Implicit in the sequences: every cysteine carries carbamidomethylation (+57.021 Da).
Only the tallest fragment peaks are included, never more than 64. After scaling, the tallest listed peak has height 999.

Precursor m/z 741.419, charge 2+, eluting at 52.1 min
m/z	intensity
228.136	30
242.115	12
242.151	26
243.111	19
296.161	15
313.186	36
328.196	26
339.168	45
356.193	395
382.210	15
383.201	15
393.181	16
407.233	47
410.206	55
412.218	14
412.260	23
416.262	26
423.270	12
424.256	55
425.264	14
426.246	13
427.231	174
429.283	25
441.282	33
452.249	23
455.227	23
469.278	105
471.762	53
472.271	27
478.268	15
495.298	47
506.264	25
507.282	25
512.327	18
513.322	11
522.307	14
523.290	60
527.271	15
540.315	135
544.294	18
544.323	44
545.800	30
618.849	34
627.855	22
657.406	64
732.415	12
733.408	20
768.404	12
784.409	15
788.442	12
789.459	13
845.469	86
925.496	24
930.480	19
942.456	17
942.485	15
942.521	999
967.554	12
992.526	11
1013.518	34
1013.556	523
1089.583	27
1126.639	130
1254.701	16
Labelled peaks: y3 +QIR 416.262; y4 +Q 544.323; y5 +I 657.406; y6 +M 788.442; y7 +G 845.469; y8 +P 942.521; y8++ 471.762; y9 +A 1013.556; y9++ 507.282; y10 +I 1126.639; y11 +Q 1254.701; y11++ 627.855; b2 +IN 228.136; b3 +Q 356.193; b4 +I 469.278; b5 +A 540.315; y8-NH3 925.496; b3-NH3 339.168; b4-NH3 452.249; b5-H2O 522.307; b5-NH3 523.290; a3 328.196; a4 441.282; precursor-H2O++ 732.415; internal QI 242.151; internal NQ 243.111; internal QIA 313.186; internal NQIA 427.231
Candidate: INQIAPGMIQQIR [99%]
Mods: none | Monoisotopic mass: 1480.8184 Da | Matched intensity: 80% | Backbone bonds with an ion: 9 of 12 | Neutral mass: 1480.823 Da | Residues whose order the peaks leave open: I1-N2, Q11-R13

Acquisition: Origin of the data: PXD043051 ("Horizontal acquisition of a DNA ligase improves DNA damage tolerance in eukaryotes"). organism=Adineta vaga. Sample conditions: material: whole animal soluble protein extract. Enzyme: trypsin. Measurements were performed with timsTOF Pro as the instrument.